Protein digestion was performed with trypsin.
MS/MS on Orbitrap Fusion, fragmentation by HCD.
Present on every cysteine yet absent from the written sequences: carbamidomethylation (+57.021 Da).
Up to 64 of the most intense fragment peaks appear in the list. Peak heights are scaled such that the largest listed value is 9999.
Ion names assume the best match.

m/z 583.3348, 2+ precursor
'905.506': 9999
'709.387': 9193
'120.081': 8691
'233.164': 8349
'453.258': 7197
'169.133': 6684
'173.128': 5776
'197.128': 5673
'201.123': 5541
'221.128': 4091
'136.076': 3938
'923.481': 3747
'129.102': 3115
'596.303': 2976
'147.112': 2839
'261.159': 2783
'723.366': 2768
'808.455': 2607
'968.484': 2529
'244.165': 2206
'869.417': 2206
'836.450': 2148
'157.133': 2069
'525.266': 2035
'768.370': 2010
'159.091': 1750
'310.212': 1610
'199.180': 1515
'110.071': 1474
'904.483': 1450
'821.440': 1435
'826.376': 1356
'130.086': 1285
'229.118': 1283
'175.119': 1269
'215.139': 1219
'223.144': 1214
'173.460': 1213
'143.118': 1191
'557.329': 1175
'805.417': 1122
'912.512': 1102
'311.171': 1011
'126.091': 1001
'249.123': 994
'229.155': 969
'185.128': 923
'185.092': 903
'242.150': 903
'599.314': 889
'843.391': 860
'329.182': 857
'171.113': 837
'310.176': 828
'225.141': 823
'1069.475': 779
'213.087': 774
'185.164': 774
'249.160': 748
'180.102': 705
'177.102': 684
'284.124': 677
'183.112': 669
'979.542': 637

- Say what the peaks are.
  147.112 -> y1 +K | 310.176 -> y2 +Y | 525.266 -> y5 +GSA | 596.303 -> y6 +A | 709.387 -> y7 +L | 808.455 -> y8 +V | 905.506 -> y9 +P | 453.258 -> y9++ | 261.159 -> b2 +IF | 129.102 -> y1-H2O | 130.086 -> y1-NH3 | 233.164 -> a2 | 157.133 -> int(LA-CO) | 169.133 -> int(PV-CO) | 185.128 -> int(LA) | 197.128 -> int(PV) | 242.150 -> int(LAG) | 310.212 -> int(PVL) | 329.182 -> int(LAGS) | 120.081 -> imm(F) | 136.076 -> imm(Y)

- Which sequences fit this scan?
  {"IFPVLAGSAYK": "99%"}

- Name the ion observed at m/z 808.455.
  m/z 808.455 corresponds to y8, i.e. the last 8 residues (VLAGSAYK), charge 1+.